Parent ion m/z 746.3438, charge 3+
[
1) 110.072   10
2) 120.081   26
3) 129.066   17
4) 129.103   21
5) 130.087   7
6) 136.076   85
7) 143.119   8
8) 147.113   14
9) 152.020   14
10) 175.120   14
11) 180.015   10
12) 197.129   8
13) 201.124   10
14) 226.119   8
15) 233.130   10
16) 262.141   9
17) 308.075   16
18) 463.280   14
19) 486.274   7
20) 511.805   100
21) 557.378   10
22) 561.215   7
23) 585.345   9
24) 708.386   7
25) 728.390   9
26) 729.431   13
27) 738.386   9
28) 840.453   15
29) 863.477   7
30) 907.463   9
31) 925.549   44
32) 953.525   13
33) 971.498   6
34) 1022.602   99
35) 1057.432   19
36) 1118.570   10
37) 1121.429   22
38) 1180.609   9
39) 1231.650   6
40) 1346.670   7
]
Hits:
  VPSVELTNLYPYC[Carbamidomethyl]DYEM[Oxidation]K | good
Theoretical neutral mass: 2236.0068 Da
Precursor error: +1.2 ppm
Bonds covered: 5 of 17
From protein: Integrin beta-4 (ITGB4, P16144)
Species: Homo sapiens
Neutral mass: 2236.010 Da
Peak identities: 129.103 = y1-H2O; 130.087 = y1-NH3; 136.076 = immonium Y; 147.113 = y1; 197.129 = b2; 561.215 = y8^2+; 708.386 = b7-H2O; 840.453 = b8; 953.525 = b9; 1057.432 = y8-CH4SO; 1121.429 = y8

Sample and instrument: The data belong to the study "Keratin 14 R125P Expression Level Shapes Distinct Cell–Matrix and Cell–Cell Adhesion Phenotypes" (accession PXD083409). The specimen is from Homo sapiens. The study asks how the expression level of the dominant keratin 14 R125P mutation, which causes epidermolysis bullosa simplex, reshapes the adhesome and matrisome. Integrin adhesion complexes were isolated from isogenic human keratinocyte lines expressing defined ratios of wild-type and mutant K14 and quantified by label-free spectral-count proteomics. The sample: material: integrin adhesion complexes from keratinocytes; time: 72 h culture; extract: DTBP-crosslinked integrin adhesion complex isolation, in-gel trypsin digestion. Digestion: trypsin. Mass spectrometer: Q Exactive HF.